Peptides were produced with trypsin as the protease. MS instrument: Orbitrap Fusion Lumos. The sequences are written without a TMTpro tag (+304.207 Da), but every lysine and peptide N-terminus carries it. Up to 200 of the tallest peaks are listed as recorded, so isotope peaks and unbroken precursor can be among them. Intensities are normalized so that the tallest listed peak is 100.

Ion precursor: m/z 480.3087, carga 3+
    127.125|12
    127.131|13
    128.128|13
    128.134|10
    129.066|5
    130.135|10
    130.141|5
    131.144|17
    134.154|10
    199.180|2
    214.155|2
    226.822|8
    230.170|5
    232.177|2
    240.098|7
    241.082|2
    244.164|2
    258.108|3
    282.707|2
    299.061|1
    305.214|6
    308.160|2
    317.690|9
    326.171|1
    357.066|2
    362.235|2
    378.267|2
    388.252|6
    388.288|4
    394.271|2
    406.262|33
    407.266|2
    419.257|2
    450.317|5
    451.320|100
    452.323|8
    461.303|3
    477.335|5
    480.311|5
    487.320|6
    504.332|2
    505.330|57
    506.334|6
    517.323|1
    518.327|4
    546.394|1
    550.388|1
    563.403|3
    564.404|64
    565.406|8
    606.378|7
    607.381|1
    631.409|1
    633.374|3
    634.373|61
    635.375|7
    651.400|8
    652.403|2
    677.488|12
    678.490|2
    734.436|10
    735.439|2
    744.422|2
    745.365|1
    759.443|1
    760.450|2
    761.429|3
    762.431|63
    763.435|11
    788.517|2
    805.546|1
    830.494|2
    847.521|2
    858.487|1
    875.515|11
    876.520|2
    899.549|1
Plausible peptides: {"TVEQLLK": "99%"}
PTMs: only the fixed ones | Calculated mass: 1437.9052 Da | Intensity explained: 86% | Cleavages seen: 6 of 6 | Stretches of unproven order: none
Fragment assignments: 451.32 -> y(1) | 564.40 -> y(2) | 282.71 -> y(2)^2 | 677.49 -> y(3) | 805.55 -> y(4) | 406.26 -> b(1) | 505.33 -> b(2) | 634.37 -> b(3) | 762.43 -> b(4) | 875.52 -> b(5) | 546.39 -> y(2)-18 | 788.52 -> y(4)-17 | 487.32 -> b(2)-18 | 744.42 -> b(4)-18 | 858.49 -> b(5)-17 | 378.27 -> a(1) | 477.34 -> a(2) | 606.38 -> a(3) | 734.44 -> a(4) | 847.52 -> a(5) | 480.31 -> parent^3 | 240.10 -> int. EQ-18 | 258.11 -> int. EQ | 305.21 -> whole tag | 127.13 -> reporter ion | 127.13 -> reporter ion | 128.13 -> reporter ion | 128.13 -> reporter ion | 130.14 -> reporter ion | 130.14 -> reporter ion | 131.14 -> reporter ion | 134.15 -> reporter ion | 407.27 -> b(1)+i | 452.32 -> y(1)+i | 506.33 -> b(2)+i | 565.41 -> y(2)+i | 607.38 -> a(3)+i | 635.38 -> b(3)+i | 678.49 -> y(3)+i | 735.44 -> a(4)+i | 763.44 -> b(4)+i | 876.52 -> b(5)+i